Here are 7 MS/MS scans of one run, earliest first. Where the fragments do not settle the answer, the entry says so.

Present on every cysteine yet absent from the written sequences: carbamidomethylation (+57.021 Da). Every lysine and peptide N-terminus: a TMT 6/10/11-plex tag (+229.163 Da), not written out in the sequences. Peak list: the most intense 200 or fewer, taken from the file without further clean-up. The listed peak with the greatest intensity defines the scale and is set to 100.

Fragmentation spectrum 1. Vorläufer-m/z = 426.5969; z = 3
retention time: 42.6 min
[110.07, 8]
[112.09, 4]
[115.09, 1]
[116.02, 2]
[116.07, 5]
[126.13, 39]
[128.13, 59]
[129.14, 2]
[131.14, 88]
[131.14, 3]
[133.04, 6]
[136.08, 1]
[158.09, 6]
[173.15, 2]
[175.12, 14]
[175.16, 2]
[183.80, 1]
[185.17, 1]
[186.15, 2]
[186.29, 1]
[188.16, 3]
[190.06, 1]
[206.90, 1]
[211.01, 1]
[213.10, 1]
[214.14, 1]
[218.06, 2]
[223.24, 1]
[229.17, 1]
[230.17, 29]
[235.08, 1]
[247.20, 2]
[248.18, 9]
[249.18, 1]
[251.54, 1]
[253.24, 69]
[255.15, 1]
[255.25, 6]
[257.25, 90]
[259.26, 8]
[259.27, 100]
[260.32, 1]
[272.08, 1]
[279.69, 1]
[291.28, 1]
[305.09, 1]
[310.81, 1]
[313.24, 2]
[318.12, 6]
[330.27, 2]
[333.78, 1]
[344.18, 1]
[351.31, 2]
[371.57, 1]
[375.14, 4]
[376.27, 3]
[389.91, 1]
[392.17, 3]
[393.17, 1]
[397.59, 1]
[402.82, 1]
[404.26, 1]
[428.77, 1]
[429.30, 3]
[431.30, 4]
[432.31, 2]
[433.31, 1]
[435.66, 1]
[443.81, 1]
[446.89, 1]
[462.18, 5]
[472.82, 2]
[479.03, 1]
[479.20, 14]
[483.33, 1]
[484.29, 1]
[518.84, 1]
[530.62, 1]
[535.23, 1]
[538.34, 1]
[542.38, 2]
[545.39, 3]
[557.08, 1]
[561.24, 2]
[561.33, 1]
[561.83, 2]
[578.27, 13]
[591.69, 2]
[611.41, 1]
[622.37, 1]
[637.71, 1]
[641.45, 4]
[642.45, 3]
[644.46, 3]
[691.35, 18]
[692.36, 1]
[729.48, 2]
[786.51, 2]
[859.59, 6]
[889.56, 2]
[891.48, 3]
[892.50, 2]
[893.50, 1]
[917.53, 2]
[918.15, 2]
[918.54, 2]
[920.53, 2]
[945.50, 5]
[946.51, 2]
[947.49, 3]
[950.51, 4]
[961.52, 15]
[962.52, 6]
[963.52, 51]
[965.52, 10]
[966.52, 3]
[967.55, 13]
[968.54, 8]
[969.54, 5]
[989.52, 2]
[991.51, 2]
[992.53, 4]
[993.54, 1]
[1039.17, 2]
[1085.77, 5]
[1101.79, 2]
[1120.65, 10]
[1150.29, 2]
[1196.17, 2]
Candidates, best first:
1) KLVSGCR: 0.90
Formula: C49[13C]8H102N14[15N]2O14S
Peak labels:
  112.09 Imm-R-NH3
  126.13 reporter
  128.13 reporter
  129.14 reporter
  131.14 reporter
  131.14 reporter
  133.04 Imm-C(cam)
  158.09 y1-NH3
  175.12 y1
  230.17 cleaved tag
  318.12 y2-NH3
  375.14 y3-NH3
  392.17 y3
  393.17 y3 13C
  443.81 b4++
  462.18 y4-NH3
  479.20 y4
  561.24 y5-NH3
  578.27 y5
  691.35 y6
  692.36 y6 13C

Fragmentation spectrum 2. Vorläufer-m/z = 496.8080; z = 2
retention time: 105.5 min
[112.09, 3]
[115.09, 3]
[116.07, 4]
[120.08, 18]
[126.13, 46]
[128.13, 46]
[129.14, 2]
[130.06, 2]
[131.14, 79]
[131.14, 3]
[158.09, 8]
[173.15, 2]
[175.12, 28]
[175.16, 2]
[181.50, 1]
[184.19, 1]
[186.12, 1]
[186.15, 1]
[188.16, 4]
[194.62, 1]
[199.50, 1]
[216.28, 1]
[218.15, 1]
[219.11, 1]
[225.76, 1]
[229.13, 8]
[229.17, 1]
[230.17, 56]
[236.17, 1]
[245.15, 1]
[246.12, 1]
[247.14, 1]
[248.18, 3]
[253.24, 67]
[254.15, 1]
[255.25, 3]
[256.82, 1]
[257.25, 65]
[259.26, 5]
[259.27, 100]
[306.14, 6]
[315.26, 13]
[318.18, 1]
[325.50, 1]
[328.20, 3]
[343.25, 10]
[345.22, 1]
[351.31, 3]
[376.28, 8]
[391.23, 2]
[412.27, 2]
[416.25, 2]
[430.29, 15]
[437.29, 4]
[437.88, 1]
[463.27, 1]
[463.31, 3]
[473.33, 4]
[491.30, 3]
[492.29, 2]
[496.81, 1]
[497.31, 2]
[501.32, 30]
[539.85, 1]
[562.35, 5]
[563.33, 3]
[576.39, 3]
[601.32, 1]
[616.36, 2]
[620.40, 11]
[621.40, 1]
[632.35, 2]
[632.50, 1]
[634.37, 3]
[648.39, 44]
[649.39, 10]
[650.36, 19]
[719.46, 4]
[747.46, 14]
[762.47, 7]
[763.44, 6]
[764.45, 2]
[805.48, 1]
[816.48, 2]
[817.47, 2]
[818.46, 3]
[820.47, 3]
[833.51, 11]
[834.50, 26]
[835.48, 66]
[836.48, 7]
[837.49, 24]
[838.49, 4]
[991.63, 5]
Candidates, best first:
1) LSAFVAR: 0.90
Formula: C43[13C]4H78N11[15N]O11
Peak labels:
  112.09 Imm-R-NH3
  120.08 Imm-F
  126.13 reporter
  128.13 reporter
  129.14 reporter
  131.14 reporter
  131.14 reporter
  158.09 y1-NH3
  175.12 y1
  229.13 y2-NH3
  230.17 cleaved tag
  306.14 internal SAF
  315.26 a1
  318.18 internal AFV
  328.20 y3-NH3
  343.25 b1
  345.22 y3
  412.27 b2-H2O
  430.29 b2
  473.33 a3
  492.29 y4
  501.32 b3
  563.33 y5
  620.40 a4
  621.40 a4 13C
  632.35 y6-H2O
  648.39 b4
  649.39 b4 13C
  650.36 y6
  719.46 a5
  747.46 b5

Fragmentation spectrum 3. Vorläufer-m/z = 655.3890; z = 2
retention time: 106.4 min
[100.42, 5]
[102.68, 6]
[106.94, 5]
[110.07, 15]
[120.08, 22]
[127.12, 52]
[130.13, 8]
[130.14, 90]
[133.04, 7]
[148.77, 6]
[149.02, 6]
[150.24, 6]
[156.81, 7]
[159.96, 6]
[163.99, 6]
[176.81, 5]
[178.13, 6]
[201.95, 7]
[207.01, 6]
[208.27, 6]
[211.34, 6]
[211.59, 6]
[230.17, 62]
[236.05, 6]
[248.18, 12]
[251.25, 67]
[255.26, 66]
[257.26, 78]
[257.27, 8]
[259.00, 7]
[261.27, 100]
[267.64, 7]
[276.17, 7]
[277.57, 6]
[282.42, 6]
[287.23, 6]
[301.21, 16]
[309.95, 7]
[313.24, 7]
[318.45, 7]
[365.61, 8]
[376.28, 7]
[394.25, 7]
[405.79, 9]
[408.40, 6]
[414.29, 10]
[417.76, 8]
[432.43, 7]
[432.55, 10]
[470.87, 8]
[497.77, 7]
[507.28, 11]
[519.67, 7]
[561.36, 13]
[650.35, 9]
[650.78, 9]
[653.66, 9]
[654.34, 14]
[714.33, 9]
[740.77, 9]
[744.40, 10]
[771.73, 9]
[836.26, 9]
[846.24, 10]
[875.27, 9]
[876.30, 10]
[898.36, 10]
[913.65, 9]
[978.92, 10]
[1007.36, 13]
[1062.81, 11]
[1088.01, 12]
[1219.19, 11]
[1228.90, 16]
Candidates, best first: no confident match

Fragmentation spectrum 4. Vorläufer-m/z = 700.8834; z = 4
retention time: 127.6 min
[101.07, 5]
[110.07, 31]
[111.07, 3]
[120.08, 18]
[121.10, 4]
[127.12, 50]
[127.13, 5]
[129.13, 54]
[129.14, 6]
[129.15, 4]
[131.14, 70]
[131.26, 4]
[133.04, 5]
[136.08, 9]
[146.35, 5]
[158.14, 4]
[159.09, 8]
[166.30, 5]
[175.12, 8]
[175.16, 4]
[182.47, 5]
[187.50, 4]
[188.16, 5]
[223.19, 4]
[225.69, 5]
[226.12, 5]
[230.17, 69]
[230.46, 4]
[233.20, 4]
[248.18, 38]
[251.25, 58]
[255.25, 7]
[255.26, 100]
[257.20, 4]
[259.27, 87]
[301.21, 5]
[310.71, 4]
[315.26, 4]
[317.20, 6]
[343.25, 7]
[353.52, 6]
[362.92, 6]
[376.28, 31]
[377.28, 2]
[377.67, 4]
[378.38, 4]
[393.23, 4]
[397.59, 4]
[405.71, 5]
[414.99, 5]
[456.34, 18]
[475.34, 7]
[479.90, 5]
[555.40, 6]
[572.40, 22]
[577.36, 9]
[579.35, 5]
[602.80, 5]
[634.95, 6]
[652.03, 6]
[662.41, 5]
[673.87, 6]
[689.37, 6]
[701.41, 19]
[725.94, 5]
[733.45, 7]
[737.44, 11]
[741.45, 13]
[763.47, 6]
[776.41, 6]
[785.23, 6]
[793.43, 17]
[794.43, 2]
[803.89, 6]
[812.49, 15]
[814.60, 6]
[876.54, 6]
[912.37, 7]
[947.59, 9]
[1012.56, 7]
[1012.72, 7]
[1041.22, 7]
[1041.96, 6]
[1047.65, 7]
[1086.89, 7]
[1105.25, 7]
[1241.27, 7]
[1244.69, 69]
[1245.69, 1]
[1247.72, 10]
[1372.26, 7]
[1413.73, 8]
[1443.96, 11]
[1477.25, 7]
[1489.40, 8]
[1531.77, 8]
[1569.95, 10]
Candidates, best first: unassigned

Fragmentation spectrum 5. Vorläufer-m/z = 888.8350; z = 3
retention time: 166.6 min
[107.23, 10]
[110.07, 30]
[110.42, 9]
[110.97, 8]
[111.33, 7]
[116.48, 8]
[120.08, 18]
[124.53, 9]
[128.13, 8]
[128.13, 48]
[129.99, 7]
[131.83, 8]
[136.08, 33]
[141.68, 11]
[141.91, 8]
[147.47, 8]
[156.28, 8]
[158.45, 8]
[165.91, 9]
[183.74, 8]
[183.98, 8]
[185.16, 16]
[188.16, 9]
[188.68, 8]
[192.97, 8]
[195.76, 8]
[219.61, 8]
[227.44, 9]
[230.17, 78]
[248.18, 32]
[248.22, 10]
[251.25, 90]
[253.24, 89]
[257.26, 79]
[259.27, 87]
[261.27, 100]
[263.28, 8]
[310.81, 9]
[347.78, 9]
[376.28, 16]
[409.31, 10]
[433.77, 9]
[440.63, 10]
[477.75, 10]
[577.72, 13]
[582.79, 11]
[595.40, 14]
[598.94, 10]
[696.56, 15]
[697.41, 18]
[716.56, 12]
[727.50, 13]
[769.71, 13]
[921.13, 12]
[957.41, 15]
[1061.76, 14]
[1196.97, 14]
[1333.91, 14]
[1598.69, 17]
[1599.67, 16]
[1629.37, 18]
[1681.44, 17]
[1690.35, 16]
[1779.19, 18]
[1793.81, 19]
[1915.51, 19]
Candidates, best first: not identified

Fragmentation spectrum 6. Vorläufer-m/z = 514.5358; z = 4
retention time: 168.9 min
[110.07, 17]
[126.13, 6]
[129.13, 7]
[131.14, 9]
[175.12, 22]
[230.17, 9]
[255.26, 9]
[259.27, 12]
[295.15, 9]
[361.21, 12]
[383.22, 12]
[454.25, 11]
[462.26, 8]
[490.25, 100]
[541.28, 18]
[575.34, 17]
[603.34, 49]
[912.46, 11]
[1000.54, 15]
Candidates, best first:
1) MEIISAIREELSAAHR: 0.99
Formula: C85[13C]4H152N25[15N]O27S
Peak labels:
  110.07 Imm-H
  126.13 reporter
  129.13 reporter
  131.14 reporter
  175.12 y1
  230.17 cleaved tag
  295.15 y2-NH3
  361.21 b1
  383.22 y3
  454.25 y4
  462.26 a2
  490.25 b2
  541.28 y5
  575.34 a3
  603.34 b3
  912.46 y8

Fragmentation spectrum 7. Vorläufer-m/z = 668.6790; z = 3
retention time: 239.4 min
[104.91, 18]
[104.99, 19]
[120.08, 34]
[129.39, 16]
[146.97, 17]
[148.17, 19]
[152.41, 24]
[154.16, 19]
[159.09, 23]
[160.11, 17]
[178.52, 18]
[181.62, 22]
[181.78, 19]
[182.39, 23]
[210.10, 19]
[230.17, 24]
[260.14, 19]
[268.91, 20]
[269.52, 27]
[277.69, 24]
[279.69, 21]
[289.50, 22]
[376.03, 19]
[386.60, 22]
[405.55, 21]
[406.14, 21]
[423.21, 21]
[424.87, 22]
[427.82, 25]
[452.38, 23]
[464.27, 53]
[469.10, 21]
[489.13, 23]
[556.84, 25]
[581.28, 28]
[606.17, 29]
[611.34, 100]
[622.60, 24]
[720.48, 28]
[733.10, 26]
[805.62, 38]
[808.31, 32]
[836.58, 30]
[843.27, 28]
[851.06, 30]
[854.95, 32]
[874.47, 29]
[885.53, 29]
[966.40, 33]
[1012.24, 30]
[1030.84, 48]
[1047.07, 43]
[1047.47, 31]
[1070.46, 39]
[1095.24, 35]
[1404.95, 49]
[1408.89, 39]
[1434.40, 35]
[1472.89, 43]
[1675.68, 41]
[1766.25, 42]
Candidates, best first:
1) FSFPLLSSWEYGWR: 0.45
2) something unlisted: 0.55
Peak labels:
  120.08 Imm-F
  159.09 Imm-W
  230.17 cleaved tag
  464.27 b2
  581.28 y4
  611.34 b3
  966.40 y7-NH3
  1070.46 y8

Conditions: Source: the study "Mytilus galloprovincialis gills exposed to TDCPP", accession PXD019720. The sample was sourced from Mytilus galloprovincialis. The sample: run type: fraction series; material: gills; mixed conditions: control, solvent control (acetone) and TDCPP 10 µg/L at 7 and 28 days; extract: high pH reversed-phase peptide fraction; fraction: fraction 8. Digested with trypsin. Analysis was carried out on LTQ Orbitrap Elite.